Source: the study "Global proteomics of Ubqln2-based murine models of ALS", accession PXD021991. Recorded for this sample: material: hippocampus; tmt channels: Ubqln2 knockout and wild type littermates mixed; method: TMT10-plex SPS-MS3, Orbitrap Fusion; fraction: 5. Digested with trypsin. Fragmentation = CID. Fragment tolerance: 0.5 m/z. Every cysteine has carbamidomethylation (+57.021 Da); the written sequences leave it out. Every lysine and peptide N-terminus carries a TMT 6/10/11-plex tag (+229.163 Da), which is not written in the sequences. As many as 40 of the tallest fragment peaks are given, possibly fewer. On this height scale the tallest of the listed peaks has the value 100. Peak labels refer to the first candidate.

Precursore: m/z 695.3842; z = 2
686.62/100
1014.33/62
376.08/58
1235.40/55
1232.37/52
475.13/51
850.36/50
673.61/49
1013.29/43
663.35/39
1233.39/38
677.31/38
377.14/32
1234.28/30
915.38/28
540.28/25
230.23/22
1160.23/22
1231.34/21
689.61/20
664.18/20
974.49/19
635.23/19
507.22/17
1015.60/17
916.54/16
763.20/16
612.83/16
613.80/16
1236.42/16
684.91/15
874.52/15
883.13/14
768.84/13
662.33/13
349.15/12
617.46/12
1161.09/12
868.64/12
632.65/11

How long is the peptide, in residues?
Its length is 7 residues.

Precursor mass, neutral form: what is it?
A neutral mass of 1388.754 Da follows from (m/z − 1.00728) × 2.

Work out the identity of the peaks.
y1 = 376.08; y2 = 507.22; y3 = 635.23; y4 = 763.20; y5 = 850.36; y6 = 1013.29; b2 = 540.28; b6 = 1014.33; a1 = 349.15; parent-18^2+ = 686.62

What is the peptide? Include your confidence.
FYSQQMK, probability 99%

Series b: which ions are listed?
b2 and b6.

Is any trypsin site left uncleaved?
No site was missed.

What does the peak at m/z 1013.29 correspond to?
m/z 1013.29 is due to y6, that is, the last 6 residues (YSQQMK), charge 1+.